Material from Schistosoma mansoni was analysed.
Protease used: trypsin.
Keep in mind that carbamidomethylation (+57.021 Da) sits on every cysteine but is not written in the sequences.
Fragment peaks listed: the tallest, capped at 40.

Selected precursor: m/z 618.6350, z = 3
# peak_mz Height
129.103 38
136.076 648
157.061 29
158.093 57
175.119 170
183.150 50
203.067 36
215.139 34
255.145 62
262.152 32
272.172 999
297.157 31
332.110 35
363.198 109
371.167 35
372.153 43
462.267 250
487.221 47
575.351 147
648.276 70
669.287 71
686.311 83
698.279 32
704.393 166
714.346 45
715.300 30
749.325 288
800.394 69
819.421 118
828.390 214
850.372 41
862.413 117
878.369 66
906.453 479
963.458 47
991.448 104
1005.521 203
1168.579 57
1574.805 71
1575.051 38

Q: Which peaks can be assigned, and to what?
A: 175.119 (y1), 262.152 (y2), 363.198 (y3), 462.267 (y4), 575.351 (y5), 704.393 (y6), 819.421 (y7), 906.453 (y8), 1005.521 (y9), 1168.579 (y10), 686.311 (b7), 158.093 (y1-NH3), 297.157 (b3-H2O), 669.287 (b7-NH3), 203.067 (int SD), 332.110 (int SDE), 372.153 (int GENA), 136.076 (immonium Y)

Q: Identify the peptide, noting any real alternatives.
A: NSIGENAYVSDEIVTSR [high]

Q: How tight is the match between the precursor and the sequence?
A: The m/z should be 618.6340 in theory, so the error is +1.6 ppm.

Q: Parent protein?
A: PwLAP aminopeptidase (M17 family) (A0A5K4F847), residues 371 to 387; number of other genes with the same peptide: 2.